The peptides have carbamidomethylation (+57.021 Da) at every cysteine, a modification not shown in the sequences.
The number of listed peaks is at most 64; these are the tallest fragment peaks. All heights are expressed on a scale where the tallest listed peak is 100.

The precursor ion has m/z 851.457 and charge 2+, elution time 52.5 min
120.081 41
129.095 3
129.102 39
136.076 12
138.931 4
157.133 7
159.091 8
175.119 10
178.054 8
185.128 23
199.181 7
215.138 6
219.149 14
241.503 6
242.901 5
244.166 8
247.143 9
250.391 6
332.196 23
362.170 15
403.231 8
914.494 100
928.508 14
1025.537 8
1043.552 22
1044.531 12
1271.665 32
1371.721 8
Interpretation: AIFVDLEPTVVDEVR
Probability: 99%
Molecular formula: C77H124N18O25; Calculated mass: 1700.8985 Da; Bonds covered: 7 of 14; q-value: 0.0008
Peak identities:
120.081 41 imm(F)
129.095 3 ?
129.102 39 ?
136.076 12 ?
138.931 4 ?
157.133 7 a2
159.091 8 ?
175.119 10 y1
178.054 8 ?
185.128 23 b2
199.181 7 ?
215.138 6 ?
219.149 14 internal FV-CO
241.503 6 ?
242.901 5 ?
244.166 8 ?
247.143 9 internal FV
250.391 6 ?
332.196 23 b3
362.170 15 internal FVD
403.231 8 y3
914.494 100 y8
928.508 14 ?
1025.537 8 y9-H2O
1043.552 22 y9
1044.531 12 ?
1271.665 32 y11
1371.721 8 ?

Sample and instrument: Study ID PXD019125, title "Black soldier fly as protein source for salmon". The analysed material came from Salmo salar. Recorded for this sample: material: skin mucus; time: 7 weeks of feeding. Digestion was done with trypsin. Instrument: Q Exactive (fragmentation by HCD).